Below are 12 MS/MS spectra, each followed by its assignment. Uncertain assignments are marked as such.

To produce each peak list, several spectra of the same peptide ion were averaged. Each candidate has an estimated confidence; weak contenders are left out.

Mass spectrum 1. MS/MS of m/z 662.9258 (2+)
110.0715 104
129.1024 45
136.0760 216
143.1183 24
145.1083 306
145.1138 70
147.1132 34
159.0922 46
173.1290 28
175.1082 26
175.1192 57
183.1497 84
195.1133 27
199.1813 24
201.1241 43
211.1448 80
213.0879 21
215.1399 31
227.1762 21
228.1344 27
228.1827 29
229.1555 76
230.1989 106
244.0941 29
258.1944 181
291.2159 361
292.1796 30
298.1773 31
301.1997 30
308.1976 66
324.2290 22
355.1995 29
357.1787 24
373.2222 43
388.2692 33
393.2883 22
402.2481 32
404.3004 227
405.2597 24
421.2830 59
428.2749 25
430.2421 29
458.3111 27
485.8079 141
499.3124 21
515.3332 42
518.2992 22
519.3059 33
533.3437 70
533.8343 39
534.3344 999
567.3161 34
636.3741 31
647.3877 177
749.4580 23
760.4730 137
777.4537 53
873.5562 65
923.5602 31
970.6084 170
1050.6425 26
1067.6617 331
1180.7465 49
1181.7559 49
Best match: (itraq4)-LPPLLNEIK(itraq4) (confidence 99%)
Theoretical neutral mass: 1323.8370 Da
What each peak is: 534.3344 -> y8++, 291.2159 -> y1+, 1067.6617 -> y8+, 145.1083 -> tag ion, 404.3004 -> y2+, 258.1944 -> b1+, 647.3877 -> y4+, 970.6084 -> y7+, 485.8079 -> y7++, 760.4730 -> y5+, 230.1989 -> a1+, 183.1497 -> internal-PL-CO, 211.1448 -> internal-PL, 533.3437 -> y3+, 308.1976 -> internal-PPL, 873.5562 -> y6+, 421.2830 -> internal-PPLL, 515.3332 -> y3-H2O+, 567.3161 -> internal-PLLNE, 244.0941 -> internal-NE, 195.1133 -> internal-PP, 228.1344 -> internal-LN, 1050.6425 -> y8-NH3+, 428.2749 -> y6-H2O++, 199.1813 -> internal-LL-CO, 357.1787 -> internal-LNE, 324.2290 -> internal-PLL, 227.1762 -> internal-LL

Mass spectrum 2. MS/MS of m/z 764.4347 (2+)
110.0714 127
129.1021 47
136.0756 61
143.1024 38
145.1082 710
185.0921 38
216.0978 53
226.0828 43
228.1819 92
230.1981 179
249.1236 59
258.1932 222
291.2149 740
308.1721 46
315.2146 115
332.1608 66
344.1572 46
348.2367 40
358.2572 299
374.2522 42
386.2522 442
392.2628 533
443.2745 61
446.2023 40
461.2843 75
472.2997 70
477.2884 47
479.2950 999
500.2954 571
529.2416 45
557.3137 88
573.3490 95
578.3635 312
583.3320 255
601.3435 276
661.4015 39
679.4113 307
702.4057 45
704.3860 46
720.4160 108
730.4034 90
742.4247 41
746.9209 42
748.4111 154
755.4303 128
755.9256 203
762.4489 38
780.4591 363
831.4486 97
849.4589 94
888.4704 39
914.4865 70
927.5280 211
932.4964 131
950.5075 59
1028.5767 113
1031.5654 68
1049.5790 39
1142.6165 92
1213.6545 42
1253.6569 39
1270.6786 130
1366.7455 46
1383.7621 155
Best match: (itraq4)-LGANTFTTVSTK(itraq4) (confidence 99%)
Theoretical neutral mass: 1526.8548 Da
What each peak is: 479.2950 -> y3+, 291.2149 -> y1+, 145.1082 -> tag ion, 500.2954 -> b4+, 392.2628 -> y2+, 386.2522 -> b3+, 780.4591 -> y6+, 578.3635 -> y4+, 679.4113 -> y5+, 358.2572 -> a3+, 601.3435 -> b5+, 583.3320 -> b5-H2O+, 258.1932 -> b1+, 927.5280 -> y7+, 755.9256 -> prec-NH3++, 230.1981 -> a1+, 748.4111 -> b6+, 932.4964 -> b8-H2O+, 1270.6786 -> y11+, 755.4303 -> prec-H2O++, 315.2146 -> b2+, 1028.5767 -> y8+, 720.4160 -> a6+, 831.4486 -> b7-H2O+, 573.3490 -> a5+, 849.4589 -> b7+, 1142.6165 -> y9+, 730.4034 -> b6-H2O+, 461.2843 -> y3-H2O+, 472.2997 -> a4+, 1031.5654 -> b9-H2O+, 950.5075 -> b8+, 249.1236 -> internal-TF, 216.0978 -> internal-NT, 344.1572 -> internal-GANT, 374.2522 -> y2-H2O+, 1213.6545 -> y10+, 1049.5790 -> b9+, 661.4015 -> y5-H2O+, 1253.6569 -> y11-NH3+, 762.4489 -> y6-H2O+

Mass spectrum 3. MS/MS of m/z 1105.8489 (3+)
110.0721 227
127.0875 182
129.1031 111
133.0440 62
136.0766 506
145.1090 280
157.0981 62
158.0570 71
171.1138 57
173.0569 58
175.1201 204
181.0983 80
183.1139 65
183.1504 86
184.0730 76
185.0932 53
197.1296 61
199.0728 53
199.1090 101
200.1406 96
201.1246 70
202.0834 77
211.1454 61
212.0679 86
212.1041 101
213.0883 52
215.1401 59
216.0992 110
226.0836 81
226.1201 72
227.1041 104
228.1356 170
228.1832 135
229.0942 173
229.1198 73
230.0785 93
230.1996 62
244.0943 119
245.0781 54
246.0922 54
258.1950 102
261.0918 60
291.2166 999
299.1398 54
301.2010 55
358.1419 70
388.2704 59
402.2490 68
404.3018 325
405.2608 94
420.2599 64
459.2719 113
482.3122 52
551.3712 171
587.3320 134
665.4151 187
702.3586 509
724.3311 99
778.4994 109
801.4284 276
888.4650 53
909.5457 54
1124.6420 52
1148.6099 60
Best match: (itraq4)-ISNQDVSNNNNNMM(ox)EYYTNMLNFLK(itraq4) (confidence 50%); else (itraq4)-ISNQDVSNNNNNM(ox)MEYYTNMLNFLK(itraq4) (confidence 45%)
What each peak is for the first candidate: 291.2166 -> y1+, 702.3586 -> b5+, 136.0766 -> immonium Y, 404.3018 -> y2+, 145.1090 -> tag ion, 801.4284 -> b6+, 665.4151 -> y4+, 229.0942 -> internal-NN, 551.3712 -> y3+, 228.1356 -> internal-LN, 587.3320 -> b4+, 244.0943 -> internal-QD, 459.2719 -> b3+, 216.0992 -> internal-TN, 778.4994 -> y5+, 258.1950 -> b1+, 200.1406 -> internal-LN-CO, 202.0834 -> internal-SN, 184.0730 -> internal-SN-H2O, 358.1419 -> internal-NQD, 230.1996 -> a1+, 909.5457 -> y6+, 246.0922 -> internal-NM, 888.4650 -> b7+, 1124.6420 -> y8+

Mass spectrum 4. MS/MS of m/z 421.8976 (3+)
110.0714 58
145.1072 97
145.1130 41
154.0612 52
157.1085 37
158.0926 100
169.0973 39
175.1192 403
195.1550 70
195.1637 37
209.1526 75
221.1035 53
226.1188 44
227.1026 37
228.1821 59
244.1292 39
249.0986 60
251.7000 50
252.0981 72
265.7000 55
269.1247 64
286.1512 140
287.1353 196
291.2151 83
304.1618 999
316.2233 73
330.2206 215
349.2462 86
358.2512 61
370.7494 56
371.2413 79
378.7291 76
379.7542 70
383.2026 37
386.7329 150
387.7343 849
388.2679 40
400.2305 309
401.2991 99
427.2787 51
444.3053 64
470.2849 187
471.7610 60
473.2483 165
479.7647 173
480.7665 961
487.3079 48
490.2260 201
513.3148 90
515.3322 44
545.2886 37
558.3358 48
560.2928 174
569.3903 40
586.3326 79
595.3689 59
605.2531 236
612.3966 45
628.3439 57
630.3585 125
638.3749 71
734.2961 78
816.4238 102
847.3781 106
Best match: (itraq4)-K(itraq4)LEDADER (confidence 99%)
Theoretical neutral mass: 1262.6710 Da
What each peak is: 304.1618 -> y2+, 480.7665 -> b6++, 387.7343 -> b4++, 175.1192 -> y1+, 605.2531 -> y5+, 330.2206 -> b3++, 490.2260 -> y4+, 287.1353 -> y2-NH3+, 286.1512 -> y2-H2O+, 847.3781 -> y7+, 158.0926 -> y1-NH3+, 145.1072 -> tag ion, 734.2961 -> y6+, 378.7291 -> b4-H2O++, 471.7610 -> b6-H2O++, 265.7000 -> b2++, 545.2886 -> b7++, 157.1085 -> y1-H2O+

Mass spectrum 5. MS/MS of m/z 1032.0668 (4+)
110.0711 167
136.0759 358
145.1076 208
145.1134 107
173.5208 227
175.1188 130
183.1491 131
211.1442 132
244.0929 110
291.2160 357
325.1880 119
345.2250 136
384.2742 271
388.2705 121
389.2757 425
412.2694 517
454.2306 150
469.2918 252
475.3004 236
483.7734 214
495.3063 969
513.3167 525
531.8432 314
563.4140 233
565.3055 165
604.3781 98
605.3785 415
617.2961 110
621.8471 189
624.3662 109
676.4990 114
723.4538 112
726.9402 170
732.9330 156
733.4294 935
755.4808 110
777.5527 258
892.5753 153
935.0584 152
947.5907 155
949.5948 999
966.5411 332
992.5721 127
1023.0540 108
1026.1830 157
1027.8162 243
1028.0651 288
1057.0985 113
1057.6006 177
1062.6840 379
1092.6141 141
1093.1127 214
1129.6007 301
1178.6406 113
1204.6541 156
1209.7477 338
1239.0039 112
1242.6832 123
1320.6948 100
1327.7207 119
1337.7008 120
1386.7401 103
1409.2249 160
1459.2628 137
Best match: (itraq4)-GPLTPLNEYILIQK(itraq4)DEAGDTTDSGVFIGDTLK(itraq4)K(itraq4) (confidence 99%)
Theoretical neutral mass: 4124.2380 Da
What each peak is: 949.5948 -> y6+, 495.3063 -> b4-H2O+, 513.3167 -> b4+, 412.2694 -> b3+, 389.2757 -> y4++, 605.3785 -> y8++, 1062.6840 -> y7+, 136.0759 -> immonium Y, 291.2160 -> y1+, 1209.7477 -> y8+, 966.5411 -> b8+, 531.8432 -> y7++, 1129.6007 -> b9+, 1028.0651 -> prec-NH3++++ iso1, 384.2742 -> a3+, 777.5527 -> y4+, 1027.8162 -> prec-NH3++++, 475.3004 -> y6++, 563.4140 -> y2+, 1093.1127 -> b17++ iso1, 145.1076 -> tag ion, 1057.6006 -> b16++ iso1, 726.9402 -> y11++, 1409.2249 -> b24++, 892.5753 -> y5+, 935.0584 -> b14++, 454.2306 -> internal-PLNE, 1092.6141 -> b17++, 211.1442 -> internal-PL, 183.1491 -> internal-PL-CO, 992.5721 -> b15++, 1242.6832 -> b10+, 325.1880 -> internal-PLN, 676.4990 -> y3+, 1057.0985 -> b16++, 1178.6406 -> b19++, 723.4538 -> b6+, 244.0929 -> internal-NE, 617.2961 -> internal-PLNEY, 1320.6948 -> y21-NH3++

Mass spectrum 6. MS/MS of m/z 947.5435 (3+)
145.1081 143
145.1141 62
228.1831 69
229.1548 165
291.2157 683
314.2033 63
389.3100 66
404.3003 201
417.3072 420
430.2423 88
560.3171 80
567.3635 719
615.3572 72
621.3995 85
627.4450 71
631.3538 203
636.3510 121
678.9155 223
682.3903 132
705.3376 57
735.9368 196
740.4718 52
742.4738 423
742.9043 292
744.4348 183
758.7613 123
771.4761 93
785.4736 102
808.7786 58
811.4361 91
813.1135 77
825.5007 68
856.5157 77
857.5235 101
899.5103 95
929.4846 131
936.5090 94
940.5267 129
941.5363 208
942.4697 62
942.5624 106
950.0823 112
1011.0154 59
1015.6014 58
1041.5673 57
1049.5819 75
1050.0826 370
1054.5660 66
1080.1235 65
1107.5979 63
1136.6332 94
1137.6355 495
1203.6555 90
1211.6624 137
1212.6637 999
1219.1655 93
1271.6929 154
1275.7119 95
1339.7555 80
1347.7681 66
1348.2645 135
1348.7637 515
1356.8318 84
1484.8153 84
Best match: (itraq4)-K(itraq4)PLDNIK(itraq4)DNVGK(itraq4)MEDYIK(itraq4) (confidence 99%)
Theoretical neutral mass: 2839.6087 Da
What each peak is: 1212.6637 -> y17++, 567.3635 -> y3+, 291.2157 -> y1+, 1137.6355 -> b15++, 742.4738 -> b4+, 417.3072 -> b1+, 1050.0826 -> y14++, 742.9043 -> y10++, 678.9155 -> b8++, 941.5363 -> prec-H2O+++, 404.3003 -> y2+, 735.9368 -> b9++, 1271.6929 -> y8+, 145.1081 -> tag ion, 682.3903 -> y4+, 636.3510 -> y8++, 950.0823 -> b12++, 785.4736 -> b10++, 1275.7119 -> b17++, 1219.1655 -> b16++, 811.4361 -> y5+, 1203.6555 -> y17-H2O++, 621.3995 -> b7++, 1484.8153 -> y10+, 1356.8318 -> b8+, 856.5157 -> b5+, 615.3572 -> internal-DNIK(itraq4), 627.4450 -> b3+, 825.5007 -> internal-PLDNIK(itraq4), 389.3100 -> a1+, 1080.1235 -> b14++, 1107.5979 -> y15++, 942.4697 -> y6+, 808.7786 -> y17+++, 1015.6014 -> b13++, 1041.5673 -> y14-NH3++

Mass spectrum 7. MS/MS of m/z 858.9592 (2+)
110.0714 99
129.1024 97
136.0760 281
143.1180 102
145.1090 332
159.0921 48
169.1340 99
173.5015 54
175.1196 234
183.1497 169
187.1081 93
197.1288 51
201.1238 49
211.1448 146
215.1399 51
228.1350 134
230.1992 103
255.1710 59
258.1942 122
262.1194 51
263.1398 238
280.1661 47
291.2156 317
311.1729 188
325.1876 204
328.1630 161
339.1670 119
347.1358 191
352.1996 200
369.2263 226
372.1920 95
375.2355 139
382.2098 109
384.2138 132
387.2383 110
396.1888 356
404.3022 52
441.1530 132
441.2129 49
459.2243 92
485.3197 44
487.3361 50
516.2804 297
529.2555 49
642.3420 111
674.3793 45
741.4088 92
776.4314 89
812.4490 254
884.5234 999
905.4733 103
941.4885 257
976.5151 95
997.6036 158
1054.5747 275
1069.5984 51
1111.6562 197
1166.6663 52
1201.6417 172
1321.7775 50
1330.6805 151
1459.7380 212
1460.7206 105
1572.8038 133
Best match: (itraq4)-IEEFLEAVLC(cam)PPR (confidence 99%)
Theoretical neutral mass: 1715.9038 Da
What each peak is: 145.1090 -> tag ion, 516.2804 -> b3+, 1054.5747 -> y9+, 941.4885 -> y8+, 812.4490 -> y7+, 175.1196 -> y1+, 369.2263 -> y3+, 1459.7380 -> y12+, 352.1996 -> y3-NH3+, 1201.6417 -> y10+, 1330.6805 -> y11+, 258.1942 -> b1+, 642.3420 -> y5+, 387.2383 -> b2+, 1460.7206 -> y12+ iso1, 230.1992 -> a1+, 905.4733 -> b6+, 976.5151 -> b7+, 741.4088 -> y6+, 776.4314 -> b5+, 529.2555 -> y4+

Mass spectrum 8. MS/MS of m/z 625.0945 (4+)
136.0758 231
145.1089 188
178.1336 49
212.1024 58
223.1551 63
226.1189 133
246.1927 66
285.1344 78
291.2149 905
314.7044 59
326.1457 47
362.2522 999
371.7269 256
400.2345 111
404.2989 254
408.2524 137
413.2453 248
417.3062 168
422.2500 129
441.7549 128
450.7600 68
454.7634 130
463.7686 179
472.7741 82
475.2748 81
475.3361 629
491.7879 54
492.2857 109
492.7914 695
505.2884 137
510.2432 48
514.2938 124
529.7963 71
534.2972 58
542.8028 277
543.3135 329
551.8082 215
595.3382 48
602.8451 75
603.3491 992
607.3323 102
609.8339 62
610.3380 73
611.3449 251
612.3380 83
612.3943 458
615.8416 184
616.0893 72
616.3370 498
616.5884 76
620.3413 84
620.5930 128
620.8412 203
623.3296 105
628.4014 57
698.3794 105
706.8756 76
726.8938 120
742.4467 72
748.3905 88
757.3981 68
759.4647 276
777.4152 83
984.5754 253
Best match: (itraq4)-K(itraq4)PNNTTTGFYTPQFHIAK(itraq4) (confidence 99%)
Theoretical neutral mass: 2496.3491 Da
What each peak is: 362.2522 -> y2+, 291.2149 -> y1+, 492.7914 -> y7++, 475.3361 -> y3+, 616.3370 -> b9-H2O++, 612.3943 -> y4+, 543.3135 -> y8++, 542.8028 -> b8-H2O++, 759.4647 -> y5+, 371.7269 -> b4++, 984.5754 -> y7+, 413.2453 -> b5-H2O++, 136.0758 -> immonium Y, 551.8082 -> b8++, 620.8412 -> prec-NH3++++, 145.1089 -> tag ion, 615.8416 -> y9-H2O++, 463.7686 -> b6-H2O++, 417.3062 -> b1+, 226.1189 -> internal-PQ, 422.2500 -> b5++, 620.5930 -> prec-H2O++++, 514.2938 -> b7-H2O++, 726.8938 -> y11++, 623.3296 -> internal-PQFHI, 698.3794 -> y10++, 748.3905 -> b11-H2O++, 777.4152 -> y12++, 472.7741 -> b6++, 285.1344 -> internal-FH, 706.8756 -> b10++, 742.4467 -> b4+, 757.3981 -> b11++, 314.7044 -> b3++, 212.1024 -> internal-PN, 628.4014 -> b3+, 510.2432 -> internal-PQFH, 326.1457 -> internal-PNN

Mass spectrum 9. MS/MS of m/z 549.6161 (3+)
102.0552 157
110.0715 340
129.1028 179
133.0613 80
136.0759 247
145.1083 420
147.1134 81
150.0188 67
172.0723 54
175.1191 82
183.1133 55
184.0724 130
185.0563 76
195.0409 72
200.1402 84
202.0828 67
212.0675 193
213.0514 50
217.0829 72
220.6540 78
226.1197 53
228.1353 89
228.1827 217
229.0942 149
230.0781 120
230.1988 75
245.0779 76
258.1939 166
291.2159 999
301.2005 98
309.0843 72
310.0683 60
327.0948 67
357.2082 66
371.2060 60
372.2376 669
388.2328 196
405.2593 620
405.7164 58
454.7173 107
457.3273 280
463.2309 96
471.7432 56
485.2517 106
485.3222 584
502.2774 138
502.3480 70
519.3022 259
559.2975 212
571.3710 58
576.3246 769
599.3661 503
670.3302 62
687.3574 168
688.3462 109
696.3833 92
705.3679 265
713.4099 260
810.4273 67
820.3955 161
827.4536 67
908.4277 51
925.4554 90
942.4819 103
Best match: (itraq4)-LNLNNNDEGNNK(itraq4) (confidence 99%)
Theoretical neutral mass: 1645.8263 Da
What each peak is: 291.2159 -> y1+, 576.3246 -> y4+, 372.2376 -> b2+, 405.2593 -> y2+, 485.3222 -> b3+, 599.3661 -> b4+, 145.1083 -> tag ion, 457.3273 -> a3+, 705.3679 -> y5+, 713.4099 -> b5+, 519.3022 -> y3+, 559.2975 -> y4-NH3+, 388.2328 -> y2-NH3+, 687.3574 -> y5-H2O+, 258.1939 -> b1+, 820.3955 -> y6+, 102.0552 -> immonium E, 229.0942 -> internal-NN, 502.2774 -> y3-NH3+, 230.0781 -> internal-ND, 688.3462 -> y5-NH3+, 942.4819 -> b7+, 696.3833 -> b5-NH3+, 925.4554 -> b7-NH3+, 228.1353 -> internal-NL, 200.1402 -> internal-NL-CO, 245.0779 -> internal-DE, 230.1988 -> a1+, 217.0829 -> internal-DE-CO, 810.4273 -> b6-NH3+, 202.0828 -> internal-ND-CO, 827.4536 -> b6+, 571.3710 -> a4+, 172.0723 -> internal-GN

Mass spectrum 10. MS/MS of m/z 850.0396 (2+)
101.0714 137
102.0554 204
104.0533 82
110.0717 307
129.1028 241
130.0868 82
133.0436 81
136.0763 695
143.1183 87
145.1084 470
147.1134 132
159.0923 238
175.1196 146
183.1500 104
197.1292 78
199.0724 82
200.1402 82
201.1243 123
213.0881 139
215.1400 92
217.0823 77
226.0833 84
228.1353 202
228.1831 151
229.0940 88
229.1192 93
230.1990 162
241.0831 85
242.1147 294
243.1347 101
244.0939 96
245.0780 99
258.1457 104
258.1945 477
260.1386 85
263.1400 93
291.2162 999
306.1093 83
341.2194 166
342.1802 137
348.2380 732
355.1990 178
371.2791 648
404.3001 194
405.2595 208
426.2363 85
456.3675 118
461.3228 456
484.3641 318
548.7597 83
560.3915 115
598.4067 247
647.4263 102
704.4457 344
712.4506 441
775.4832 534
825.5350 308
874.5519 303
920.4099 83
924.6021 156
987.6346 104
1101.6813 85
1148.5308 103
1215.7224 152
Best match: (itraq4)-LLINNLVAGSVIGK(itraq4) (confidence 99%)
Theoretical neutral mass: 1698.0647 Da
What each peak is: 291.2162 -> y1+, 348.2380 -> y2+, 371.2791 -> b2+, 775.4832 -> y7+, 258.1945 -> b1+, 145.1084 -> tag ion, 461.3228 -> y3+, 712.4506 -> b5+, 704.4457 -> y6+, 484.3641 -> b3+, 825.5350 -> b6+, 874.5519 -> y8+, 598.4067 -> b4+, 228.1353 -> internal-IN, 341.2194 -> internal-LIN, 230.1990 -> a1+, 924.6021 -> b7+, 1215.7224 -> y11+, 342.1802 -> internal-INN, 456.3675 -> a3+, 560.3915 -> y4+, 987.6346 -> y9+, 647.4263 -> y5+, 229.0940 -> internal-NN, 1101.6813 -> y10+, 200.1402 -> internal-IN-CO

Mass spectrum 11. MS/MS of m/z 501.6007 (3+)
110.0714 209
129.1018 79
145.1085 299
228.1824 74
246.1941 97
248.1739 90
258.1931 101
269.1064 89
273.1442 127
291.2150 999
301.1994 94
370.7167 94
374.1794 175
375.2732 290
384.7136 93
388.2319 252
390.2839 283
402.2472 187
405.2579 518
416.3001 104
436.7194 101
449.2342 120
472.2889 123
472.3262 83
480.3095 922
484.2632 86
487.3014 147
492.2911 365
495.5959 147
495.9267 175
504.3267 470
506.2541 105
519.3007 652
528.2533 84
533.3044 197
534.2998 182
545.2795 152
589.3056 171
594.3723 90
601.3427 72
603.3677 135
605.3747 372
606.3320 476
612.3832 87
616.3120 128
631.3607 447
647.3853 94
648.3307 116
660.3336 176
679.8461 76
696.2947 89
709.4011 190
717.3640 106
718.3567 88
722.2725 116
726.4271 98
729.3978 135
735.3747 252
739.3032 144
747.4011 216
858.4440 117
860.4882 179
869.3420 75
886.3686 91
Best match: (itraq4)-LIEMHENSNK(itraq4) (confidence 99%)
Theoretical neutral mass: 1501.7802 Da
What each peak is: 291.2150 -> y1+, 405.2579 -> y2+, 606.3320 -> y4+, 631.3607 -> b4+, 492.2911 -> y3+, 145.1085 -> tag ion, 735.3747 -> y5+, 388.2319 -> y2-NH3+, 110.0714 -> immonium H, 374.1794 -> internal-IEM, 495.9267 -> prec-NH3+++, 589.3056 -> y4-NH3+, 495.5959 -> prec-H2O+++, 603.3677 -> a4+, 449.2342 -> b6++, 717.3640 -> y5-H2O+, 506.2541 -> b7++, 436.7194 -> y6++, 258.1931 -> b1+, 384.7136 -> b5++, 718.3567 -> y5-H2O+ iso1, 472.3262 -> a3+

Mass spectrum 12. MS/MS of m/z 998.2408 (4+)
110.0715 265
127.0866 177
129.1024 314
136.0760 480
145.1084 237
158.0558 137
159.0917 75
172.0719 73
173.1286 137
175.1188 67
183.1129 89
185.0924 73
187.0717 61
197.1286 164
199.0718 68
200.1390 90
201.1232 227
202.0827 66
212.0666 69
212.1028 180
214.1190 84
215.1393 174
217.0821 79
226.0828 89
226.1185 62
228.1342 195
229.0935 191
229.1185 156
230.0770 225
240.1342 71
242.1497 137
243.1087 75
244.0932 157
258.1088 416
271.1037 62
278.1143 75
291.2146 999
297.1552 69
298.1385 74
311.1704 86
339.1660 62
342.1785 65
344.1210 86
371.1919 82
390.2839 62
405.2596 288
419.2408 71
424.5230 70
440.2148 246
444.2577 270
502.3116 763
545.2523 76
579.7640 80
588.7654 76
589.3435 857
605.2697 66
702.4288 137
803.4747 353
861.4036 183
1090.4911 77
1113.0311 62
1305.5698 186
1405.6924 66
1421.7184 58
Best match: (itraq4)-IADSTNDNNSELNSSIQINDNVNDDINITISPNK(itraq4) (confidence 90%)
Theoretical neutral mass: 3988.9341 Da
What each peak is: 291.2146 -> y1+, 589.3435 -> y4+, 502.3116 -> y3+, 803.4747 -> y6+, 405.2596 -> y2+, 444.2577 -> b3+, 145.1084 -> tag ion, 1305.5698 -> b11+, 861.4036 -> b7+, 702.4288 -> y5+, 344.1210 -> internal-NDN

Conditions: Sampled organism(s): Plasmodium falciparum. How were the ions fragmented? By HCD.